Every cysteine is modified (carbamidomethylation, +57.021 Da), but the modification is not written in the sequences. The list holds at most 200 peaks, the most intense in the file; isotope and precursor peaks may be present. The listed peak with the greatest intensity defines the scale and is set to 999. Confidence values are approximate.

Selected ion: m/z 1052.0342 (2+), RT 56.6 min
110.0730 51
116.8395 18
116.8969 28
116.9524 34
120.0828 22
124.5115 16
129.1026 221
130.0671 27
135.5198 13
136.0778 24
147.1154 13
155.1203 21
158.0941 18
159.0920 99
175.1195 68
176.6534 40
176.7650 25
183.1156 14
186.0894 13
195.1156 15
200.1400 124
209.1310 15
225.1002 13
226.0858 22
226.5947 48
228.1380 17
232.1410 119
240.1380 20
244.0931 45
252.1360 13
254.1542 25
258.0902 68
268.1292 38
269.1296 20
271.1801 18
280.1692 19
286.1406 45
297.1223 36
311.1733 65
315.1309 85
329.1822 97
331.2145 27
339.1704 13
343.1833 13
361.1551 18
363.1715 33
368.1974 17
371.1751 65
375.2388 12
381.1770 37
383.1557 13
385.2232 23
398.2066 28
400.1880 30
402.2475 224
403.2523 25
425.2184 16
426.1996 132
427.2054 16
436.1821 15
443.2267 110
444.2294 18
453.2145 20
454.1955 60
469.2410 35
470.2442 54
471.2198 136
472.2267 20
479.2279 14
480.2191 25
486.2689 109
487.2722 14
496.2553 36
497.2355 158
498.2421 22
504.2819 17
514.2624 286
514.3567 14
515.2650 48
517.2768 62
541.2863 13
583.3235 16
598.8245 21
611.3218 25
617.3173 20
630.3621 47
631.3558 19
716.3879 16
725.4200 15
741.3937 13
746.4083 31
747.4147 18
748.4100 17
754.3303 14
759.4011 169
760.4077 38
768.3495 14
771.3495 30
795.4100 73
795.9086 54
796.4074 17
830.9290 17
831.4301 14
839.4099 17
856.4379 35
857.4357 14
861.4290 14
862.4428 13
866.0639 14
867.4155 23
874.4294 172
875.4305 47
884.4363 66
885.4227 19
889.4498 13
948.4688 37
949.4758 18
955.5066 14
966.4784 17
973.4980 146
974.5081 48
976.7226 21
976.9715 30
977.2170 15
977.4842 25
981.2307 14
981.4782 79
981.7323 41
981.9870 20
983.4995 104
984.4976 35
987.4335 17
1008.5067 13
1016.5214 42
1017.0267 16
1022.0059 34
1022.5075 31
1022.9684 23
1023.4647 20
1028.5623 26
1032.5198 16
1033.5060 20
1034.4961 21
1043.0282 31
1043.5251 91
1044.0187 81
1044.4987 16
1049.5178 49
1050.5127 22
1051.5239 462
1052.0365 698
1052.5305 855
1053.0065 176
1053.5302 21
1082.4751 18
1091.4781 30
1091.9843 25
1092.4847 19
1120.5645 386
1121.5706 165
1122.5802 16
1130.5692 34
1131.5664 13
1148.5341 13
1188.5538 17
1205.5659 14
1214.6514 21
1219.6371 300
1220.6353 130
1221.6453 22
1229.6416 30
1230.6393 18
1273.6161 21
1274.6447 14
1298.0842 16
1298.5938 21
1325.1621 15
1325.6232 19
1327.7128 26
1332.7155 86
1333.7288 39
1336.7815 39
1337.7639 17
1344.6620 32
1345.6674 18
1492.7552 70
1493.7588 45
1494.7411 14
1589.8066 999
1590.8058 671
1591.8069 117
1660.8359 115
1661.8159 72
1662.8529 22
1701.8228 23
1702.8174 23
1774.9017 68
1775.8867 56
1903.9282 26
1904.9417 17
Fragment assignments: 175.1195: y1; 232.1410: y2; 331.2145: y3; 402.2475: y4; 517.2768: y5; 630.3621: y6; 759.4011: y7; 874.4294: y8; 973.4980: y9; 1120.5645: y10; 1219.6371: y11; 1332.7155: y12; 1492.7552: y13; 1589.8066: y14; 795.4100: y14^2+; 1660.8359: y15; 830.9290: y15^2+; 1774.9017: y16; 1903.9282: y17; 1016.5214: y18^2+; 200.1400: b2; 329.1822: b3; 443.2267: b4; 514.2624: b5; 611.3218: b6; 771.3495: b7; 884.4363: b8; 983.4995: b9; 1130.5692: b10; 1229.6416: b11; 1344.6620: b12; 1701.8228: b15; 158.0941: y1-NH3; 385.2232: y4-NH3; 741.3937: y7-H2O; 183.1156: b2-NH3; 311.1733: b3-H2O; 425.2184: b4-H2O; 426.1996: b4-NH3; 496.2553: b5-H2O; 497.2355: b5-NH3; 754.3303: b7-NH3; 867.4155: b8-NH3; 966.4784: b9-NH3; 486.2689: a5; 583.3235: a6; 856.4379: a8; 955.5066: a9; 1043.0282: p-H2O^2+; 1043.5251: p-NH3^2+; 1052.0365: p^2+; 186.0894: internal-NA; 244.0931: internal-EN; 258.0902: internal-PC; 286.1406: internal-DAV; 297.1223: internal-ENA-H2O; 315.1309: internal-ENA; 371.1751: internal-PCI; 470.2442: internal-PCIV; 617.3173: internal-PCIVF; 716.3879: internal-PCIVFV; 120.0828: imm F; 403.2523: y4 13C; 427.2054: b4-NH3 13C; 444.2294: b4 13C; 487.2722: a5 13C; 498.2421: b5-NH3 13C; 515.2650: b5 13C; 760.4077: y7 13C; 795.9086: y14^2+ 13C; 796.4074: y14^2+ 13C2; 831.4301: y15^2+ 13C; 857.4357: a8 13C; 875.4305: y8 13C; 974.5081: y9 13C; 984.4976: b9 13C; 1017.0267: y18^2+ 13C; 1044.0187: p-NH3^2+ 13C; 1052.5305: p^2+ 13C; 1121.5706: y10 13C; 1122.5802: y10 13C2; 1131.5664: b10 13C; 1220.6353: y11 13C; 1221.6453: y11 13C2; 1230.6393: b11 13C; 1333.7288: y12 13C; 1345.6674: b12 13C; 1493.7588: y13 13C; 1590.8058: y14 13C; 1591.8069: y14 13C2; 1702.8174: b15 13C; 1904.9417: y17 13C
Candidate sequences:
- AKENAPCIVFVDEIDAVGR: 99%
Mods: only the fixed ones; Formula: C91H147N25O30S; Mass error: +3.4 ppm; Bonds covered: 18 of 18; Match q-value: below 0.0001; Precursor neutral mass: 2102.054 Da; Stretches of unproven order: none

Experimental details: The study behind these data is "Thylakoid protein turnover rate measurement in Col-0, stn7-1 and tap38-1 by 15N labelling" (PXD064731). Source organism: Arabidopsis thaliana. Digestion protease: trypsin. These are HCD spectra acquired on Orbitrap Exploris 240.